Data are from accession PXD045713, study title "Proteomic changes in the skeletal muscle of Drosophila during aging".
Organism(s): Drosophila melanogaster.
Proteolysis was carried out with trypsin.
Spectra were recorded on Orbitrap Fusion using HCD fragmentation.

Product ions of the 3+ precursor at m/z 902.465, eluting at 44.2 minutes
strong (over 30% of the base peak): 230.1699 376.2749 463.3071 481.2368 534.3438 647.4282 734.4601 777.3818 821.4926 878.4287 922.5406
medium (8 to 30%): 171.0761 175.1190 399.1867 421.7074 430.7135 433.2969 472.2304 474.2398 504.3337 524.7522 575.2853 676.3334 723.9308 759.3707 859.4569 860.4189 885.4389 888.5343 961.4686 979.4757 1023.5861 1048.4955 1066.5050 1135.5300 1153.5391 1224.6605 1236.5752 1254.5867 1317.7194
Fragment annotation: 230.1699 -> tag ion, 376.2749 -> y1, 463.3071 -> y2, 474.2398 -> b2, 534.3438 -> y3, 575.2853 -> b3, 647.4282 -> y4, 676.3334 -> b4, 734.4601 -> y5, 759.3707 -> b5-H2O, 777.3818 -> b5, 821.4926 -> y6, 860.4189 -> b6-H2O, 878.4287 -> b6, 922.5406 -> y7, 961.4686 -> b7-H2O, 979.4757 -> b7, 1023.5861 -> y8, 1048.4955 -> b8-H2O, 1066.5050 -> b8, 1135.5300 -> b9-H2O, 1153.5391 -> b9, 1224.6605 -> y10, 1236.5752 -> b10-H2O, 1254.5867 -> b10
Sequences that fit:
#1 (tmt)-EDTTTTTSSTLNSNTTSSLASK(tmt) | 99%
PTMs: a TMT 6/10/11-plex tag on the N-terminus and a TMT 6/10/11-plex tag on K22
Chemical formula: C104[13C]8H191N27[15N]2O47
Theoretical neutral mass: 2704.3656 Da
Backbone bonds with an ion: 18 of 21
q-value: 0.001
Neutral mass: 2704.373 Da
Order taken from the database: E1-D2, L11-N12, S13-N14